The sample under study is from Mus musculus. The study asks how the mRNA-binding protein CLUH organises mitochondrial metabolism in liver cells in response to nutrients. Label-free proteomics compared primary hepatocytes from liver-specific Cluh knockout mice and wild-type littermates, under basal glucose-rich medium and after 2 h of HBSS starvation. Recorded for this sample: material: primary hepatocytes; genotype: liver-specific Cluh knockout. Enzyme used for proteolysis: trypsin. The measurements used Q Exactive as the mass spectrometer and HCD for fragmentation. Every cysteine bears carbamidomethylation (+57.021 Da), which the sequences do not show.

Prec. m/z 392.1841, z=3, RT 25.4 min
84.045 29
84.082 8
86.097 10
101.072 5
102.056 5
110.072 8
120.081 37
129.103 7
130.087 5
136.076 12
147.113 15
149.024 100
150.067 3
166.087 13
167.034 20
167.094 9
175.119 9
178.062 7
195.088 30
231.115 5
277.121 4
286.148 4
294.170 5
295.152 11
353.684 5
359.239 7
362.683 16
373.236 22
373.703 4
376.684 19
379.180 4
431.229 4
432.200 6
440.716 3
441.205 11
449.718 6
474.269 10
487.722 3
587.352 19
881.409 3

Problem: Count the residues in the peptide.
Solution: Its length is 9 residues.

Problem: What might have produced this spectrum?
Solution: RHHTGYEQF
Confidence: 99%
Alternatives: n/a

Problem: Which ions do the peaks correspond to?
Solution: 166.087 = y1, 294.170 = b2, 431.229 = b3, 295.152 = b5 2+, 376.684 = b6 2+, 881.409 = b7, 441.205 = b7 2+, 277.121 = y2-NH3, 286.148 = b5-H2O 2+, 432.200 = b7-H2O 2+, 84.045 = Imm-E-H2O, 101.072 = Imm-Q, 102.056 = Imm-E, 110.072 = Imm-H, 120.081 = Imm-F, 136.076 = Imm-Y